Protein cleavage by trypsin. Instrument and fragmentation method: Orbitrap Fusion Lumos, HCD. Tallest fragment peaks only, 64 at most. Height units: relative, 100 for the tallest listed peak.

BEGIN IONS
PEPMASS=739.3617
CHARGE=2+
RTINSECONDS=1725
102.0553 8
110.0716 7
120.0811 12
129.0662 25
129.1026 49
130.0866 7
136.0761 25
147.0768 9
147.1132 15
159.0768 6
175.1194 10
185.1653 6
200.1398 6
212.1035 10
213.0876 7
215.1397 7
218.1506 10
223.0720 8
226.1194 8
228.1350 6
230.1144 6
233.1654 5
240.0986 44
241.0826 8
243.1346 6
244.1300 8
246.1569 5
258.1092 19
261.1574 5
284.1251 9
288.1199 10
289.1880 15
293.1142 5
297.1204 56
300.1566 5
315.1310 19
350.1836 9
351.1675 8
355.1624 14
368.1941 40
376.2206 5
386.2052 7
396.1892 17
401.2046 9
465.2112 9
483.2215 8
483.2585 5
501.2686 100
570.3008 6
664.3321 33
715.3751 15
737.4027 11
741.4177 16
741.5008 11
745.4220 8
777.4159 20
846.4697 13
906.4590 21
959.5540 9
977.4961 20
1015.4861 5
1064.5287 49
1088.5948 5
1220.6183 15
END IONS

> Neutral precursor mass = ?
Take the m/z, subtract 1.00728, multiply what remains by 2, and you get 1476.709 Da.

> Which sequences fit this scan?
EQGVSAELYPDAAK, 0.99

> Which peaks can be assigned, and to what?
y1 +K 147.11 | y2 +A 218.15 | y3 +A 289.19 | y5 +PD 501.27 | y6 +Y 664.33 | y7 +L 777.42 | y8 +E 906.46 | y9 +A 977.50 | y10 +S 1064.53 | y12 +GV 1220.62 | b2 +EQ 258.11 | b3 +G 315.13 | y1-18 129.10 | y1-17 130.09 | y2-18 200.14 | y4-18 386.21 | y5-18 483.26 | b2-18 240.10 | b2-17 241.08 | b3-18 297.12 | b4-18 396.19 | b5-18 483.22 | a1 102.06 | a2 230.11 | int SA 159.08 | int PD 213.09 | int EL-28 215.14 | int GVS-18 226.12 | int EL 243.13 | int GVS 244.13 | int PDA 284.13 | int SAE 288.12 | int PDAA 355.16 | int SAEL 401.20 | imm. Y 136.08

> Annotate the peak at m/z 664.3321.
m/z 664.3321 corresponds to y6, i.e. the last 6 residues (YPDAAK), charge 1+.

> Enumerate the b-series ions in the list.
b2 and b3.

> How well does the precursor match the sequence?
Since the calculated m/z is 739.3621, the error works out to -0.5 ppm.